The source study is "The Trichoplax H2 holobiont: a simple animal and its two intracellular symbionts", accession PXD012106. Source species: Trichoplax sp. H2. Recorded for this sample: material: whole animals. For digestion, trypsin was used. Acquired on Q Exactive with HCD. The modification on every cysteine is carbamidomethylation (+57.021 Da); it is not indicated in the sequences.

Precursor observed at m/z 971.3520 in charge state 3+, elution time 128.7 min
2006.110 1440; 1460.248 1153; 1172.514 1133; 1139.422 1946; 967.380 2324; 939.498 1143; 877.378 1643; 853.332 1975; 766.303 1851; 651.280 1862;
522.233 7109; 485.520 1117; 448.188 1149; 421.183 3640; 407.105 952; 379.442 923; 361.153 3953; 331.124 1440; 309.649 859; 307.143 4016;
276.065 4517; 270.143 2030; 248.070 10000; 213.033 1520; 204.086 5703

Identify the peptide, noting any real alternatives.
  SCISSDQVCDMTNDCGDNSDETNCK (prob. 99%)

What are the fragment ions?
248.070 [b2], 522.233 [y4], 276.065 [int. CD], 307.143 [y2], 361.153 [b3], 421.183 [y3], 967.380 [y8], 853.332 [y7], 1139.422 [y10], 651.280 [y5], 766.303 [y6], 877.378 [b8], 331.124 [int. SDQ], 448.188 [b4], 407.105 [int. CDM]

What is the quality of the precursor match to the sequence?
Error +1.2 ppm vs. calculated m/z 971.3508.

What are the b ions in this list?
b2, b3, b4 and b8.

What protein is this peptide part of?
MAM domain-containing protein (TRIADDRAFT_59475, B3S5U1, Trichoplax adhaerens), residues 2932 to 2956.